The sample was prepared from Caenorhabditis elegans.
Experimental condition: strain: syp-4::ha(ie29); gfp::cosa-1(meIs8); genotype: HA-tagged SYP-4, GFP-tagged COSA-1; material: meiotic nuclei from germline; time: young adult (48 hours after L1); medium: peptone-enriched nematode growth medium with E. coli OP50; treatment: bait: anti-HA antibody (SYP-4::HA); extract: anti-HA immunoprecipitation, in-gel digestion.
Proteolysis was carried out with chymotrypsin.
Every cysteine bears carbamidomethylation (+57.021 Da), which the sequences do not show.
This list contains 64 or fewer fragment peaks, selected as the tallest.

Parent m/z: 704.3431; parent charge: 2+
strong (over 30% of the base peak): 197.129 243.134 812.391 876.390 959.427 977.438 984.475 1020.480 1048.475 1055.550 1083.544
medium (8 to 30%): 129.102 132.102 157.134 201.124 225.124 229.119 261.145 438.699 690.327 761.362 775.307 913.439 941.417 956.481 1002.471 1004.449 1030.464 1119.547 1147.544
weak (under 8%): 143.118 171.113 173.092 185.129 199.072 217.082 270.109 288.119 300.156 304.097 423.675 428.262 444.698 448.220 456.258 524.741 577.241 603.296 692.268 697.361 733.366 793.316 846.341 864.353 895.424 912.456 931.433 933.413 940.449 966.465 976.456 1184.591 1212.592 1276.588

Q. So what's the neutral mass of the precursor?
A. 1406.672 Da, found by subtracting 1.00728 from the m/z and multiplying the difference by 2.

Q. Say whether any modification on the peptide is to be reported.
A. Yes, modified as follows: oxidation on M5.

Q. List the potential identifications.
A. ALDRM(+15.99)SADTAVEL (prob. 0.99)

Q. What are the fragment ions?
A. 1048.475: b10, 243.134: y2-H2O, 959.427: b9-H2O, 977.438: b9, 984.475: b10-CH4SO, 876.390: b8, 812.391: b8-CH4SO, 1020.480: a10, 1083.544: b11-CH4SO, 1147.544: b11, 229.119: LD internal, 1119.547: a11, 132.102: y1, 201.124: LD-CO internal, 1030.464: b10-H2O, 761.362: b7, 913.439: b9-CH4SO, 157.134: a2, 438.699: b8++, 261.145: y2, 690.327: b6, 270.109: ADT-H2O internal, 171.113: AV internal, 185.129: b2, 524.741: b10++, 217.082: DT internal, 199.072: DT-H2O internal, 456.258: b4, 1276.588: b12, 733.366: a7, 288.119: ADT internal, 428.262: a4, 1212.592: b12-CH4SO, 697.361: b7-CH4SO, 603.296: b5, 143.118: AV-CO internal, 300.156: b3, 173.092: TA internal